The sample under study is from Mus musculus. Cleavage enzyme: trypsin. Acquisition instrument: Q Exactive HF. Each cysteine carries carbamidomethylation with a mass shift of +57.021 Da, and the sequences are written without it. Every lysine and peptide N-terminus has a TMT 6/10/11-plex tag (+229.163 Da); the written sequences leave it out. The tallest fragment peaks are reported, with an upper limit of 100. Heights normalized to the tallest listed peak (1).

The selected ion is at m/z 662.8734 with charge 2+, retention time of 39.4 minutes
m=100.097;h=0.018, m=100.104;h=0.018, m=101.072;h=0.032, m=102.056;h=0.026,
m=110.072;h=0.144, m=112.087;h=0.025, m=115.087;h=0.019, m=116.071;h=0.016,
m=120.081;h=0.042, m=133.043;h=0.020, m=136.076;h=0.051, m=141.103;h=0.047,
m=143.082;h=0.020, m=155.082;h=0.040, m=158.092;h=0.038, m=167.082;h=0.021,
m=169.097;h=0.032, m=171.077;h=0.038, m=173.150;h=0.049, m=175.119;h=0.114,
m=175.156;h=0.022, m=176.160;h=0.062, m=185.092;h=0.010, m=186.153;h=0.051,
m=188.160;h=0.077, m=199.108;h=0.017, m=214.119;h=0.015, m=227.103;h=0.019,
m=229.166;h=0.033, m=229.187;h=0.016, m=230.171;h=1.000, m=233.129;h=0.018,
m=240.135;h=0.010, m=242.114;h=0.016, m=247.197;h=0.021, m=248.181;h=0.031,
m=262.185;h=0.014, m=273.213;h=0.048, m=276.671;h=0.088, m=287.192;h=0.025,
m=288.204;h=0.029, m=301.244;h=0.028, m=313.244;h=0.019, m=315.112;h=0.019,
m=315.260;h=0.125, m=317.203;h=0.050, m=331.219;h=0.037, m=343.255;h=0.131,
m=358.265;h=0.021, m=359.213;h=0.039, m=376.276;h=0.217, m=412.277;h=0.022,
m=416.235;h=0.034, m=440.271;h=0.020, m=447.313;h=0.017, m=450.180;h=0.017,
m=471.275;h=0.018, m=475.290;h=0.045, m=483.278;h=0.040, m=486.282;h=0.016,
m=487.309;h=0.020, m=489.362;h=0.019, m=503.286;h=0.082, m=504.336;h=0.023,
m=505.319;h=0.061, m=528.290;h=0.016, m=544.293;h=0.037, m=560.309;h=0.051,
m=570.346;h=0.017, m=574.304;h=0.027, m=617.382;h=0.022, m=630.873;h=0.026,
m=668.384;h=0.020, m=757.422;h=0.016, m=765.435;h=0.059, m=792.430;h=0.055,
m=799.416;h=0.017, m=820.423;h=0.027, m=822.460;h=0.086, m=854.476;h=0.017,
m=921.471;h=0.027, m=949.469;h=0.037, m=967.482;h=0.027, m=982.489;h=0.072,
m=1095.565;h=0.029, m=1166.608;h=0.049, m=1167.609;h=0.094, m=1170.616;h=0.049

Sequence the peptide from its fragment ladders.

The precursor sits at m/z 662.8734 with charge 2+, so the neutral mass is 1323.732 Da.

y series from the C-terminal end, starting value H2O + H+ (19.018):
y1 376.276: +357.258 = K(+229.16)
y2 505.319: +129.043 = E
y3 668.384: +163.065 = Y
y4 765.435: +97.051 = P
y5 822.460: +57.025 = G
y6 982.489: +160.029 = C(+57.02)
Remaining mass between the last y ion and MH+: 342.25 = L/I with the terminal +229.16

b ladder, read from the N-terminal end, beginning with a proton (1.007):
b1 343.255: +342.248 = L/I with the terminal +229.16
b2 503.286: +160.031 = C(+57.02)
b3 560.309: +57.023 = G
b5 820.423: +260.114 = a gap that could be L/I + M(+15.99), or P + Y
b6 949.469: +129.046 = E
From the final b ion to the full peptide (MH+, water subtracted): 357.26 = K(+229.16)

Spectrum assigned to LCGPYEK (calc. 1323.726 Da). The mass differences alone cannot distinguish L from I.

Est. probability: 99%
Assignments: {"imm E": 102.056, "imm C(cam)": 133.043, "imm Y": 136.076, "cleaved tag": 230.171, "CGP internal": 315.112, "a1": 315.260, "b1": 343.255, "y1-H2O": 358.265, "y1": 376.276, "a2": 475.290, "y2-H2O": 487.309, "b2": 503.286, "y2": 505.319, "b3": 560.309, "y3": 668.384, "y4": 765.435, "a5": 792.430, "b5": 820.423, "y5": 822.460, "a6": 921.471, "b6": 949.469, "y6": 982.489}